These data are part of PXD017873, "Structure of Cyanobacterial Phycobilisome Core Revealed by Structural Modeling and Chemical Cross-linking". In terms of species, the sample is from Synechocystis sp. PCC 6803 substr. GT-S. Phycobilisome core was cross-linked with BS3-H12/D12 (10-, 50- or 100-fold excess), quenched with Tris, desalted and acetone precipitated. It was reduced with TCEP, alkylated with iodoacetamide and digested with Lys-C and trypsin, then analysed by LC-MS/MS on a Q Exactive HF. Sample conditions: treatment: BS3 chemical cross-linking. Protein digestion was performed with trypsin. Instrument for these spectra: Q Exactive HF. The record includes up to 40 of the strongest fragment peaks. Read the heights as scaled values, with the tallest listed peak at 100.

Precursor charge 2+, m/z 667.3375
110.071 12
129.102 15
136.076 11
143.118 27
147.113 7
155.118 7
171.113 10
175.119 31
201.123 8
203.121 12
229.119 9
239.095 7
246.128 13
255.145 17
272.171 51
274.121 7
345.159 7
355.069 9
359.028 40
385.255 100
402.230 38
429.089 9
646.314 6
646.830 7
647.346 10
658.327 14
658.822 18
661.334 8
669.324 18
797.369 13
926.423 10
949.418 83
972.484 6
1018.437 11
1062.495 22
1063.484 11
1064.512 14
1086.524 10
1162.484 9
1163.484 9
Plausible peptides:
* VMNADRFDLPR: 0.99
Error: -0.3 ppm
Explained intensity: 60%
Bonds covered: 6 of 10
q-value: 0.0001
From protein: Catalase-peroxidase (katG, P73911)
Protein's organism: Synechocystis sp.
Measured neutral mass: 1332.660 Da
Marked peaks:
m/z 175.119: y1 +R
m/z 272.171: y2 +P
m/z 385.255: y3 +L
m/z 647.346: y5 +FD
m/z 402.230: y6++ +R
m/z 345.159: b3 +VMN
m/z 949.418: b8
m/z 1062.495: b9 +L
m/z 255.145: y2-NH3
m/z 972.484: y8-NH3
m/z 1086.524: y9-NH3
m/z 203.121: a2
m/z 658.327: precursor-H2O++
m/z 658.822: precursor-NH3++
m/z 201.123: int DL-CO
m/z 229.119: int DL